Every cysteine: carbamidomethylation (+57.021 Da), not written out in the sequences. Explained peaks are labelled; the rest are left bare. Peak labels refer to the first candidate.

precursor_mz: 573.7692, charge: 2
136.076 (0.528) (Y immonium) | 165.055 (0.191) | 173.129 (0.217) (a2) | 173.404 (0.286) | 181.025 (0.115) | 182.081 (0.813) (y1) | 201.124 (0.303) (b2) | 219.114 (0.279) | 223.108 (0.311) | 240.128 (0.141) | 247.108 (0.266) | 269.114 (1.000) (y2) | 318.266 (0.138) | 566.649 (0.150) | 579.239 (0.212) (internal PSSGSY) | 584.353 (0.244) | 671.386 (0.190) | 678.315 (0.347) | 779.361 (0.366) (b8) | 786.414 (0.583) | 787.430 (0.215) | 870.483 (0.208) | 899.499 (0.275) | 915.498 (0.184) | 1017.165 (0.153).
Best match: VTPSSGSYVSY 0.85; alternatively anything else 0.15
Elemental formula: C51H75N11O19 | Calculated mass: 1145.5241 Da | Mass error: -0.2 ppm | Intensity explained: 45% | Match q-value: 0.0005 | Protein match: Putative amino acid permease YhdG (yhdG, A0A0D8FTK6) | Taxon: Ferrimicrobium acidiphilum | Stretches of unproven order: V1-T2, P3-Y8

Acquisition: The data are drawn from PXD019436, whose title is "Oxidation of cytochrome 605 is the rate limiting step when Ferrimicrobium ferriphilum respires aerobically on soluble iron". This sample is of Ferrimicrobium acidiphilum DSM 19497 origin. Sample details: strain: DSM 19497; material: cells. Cleaved with trypsin. These are HCD spectra acquired on Orbitrap Fusion.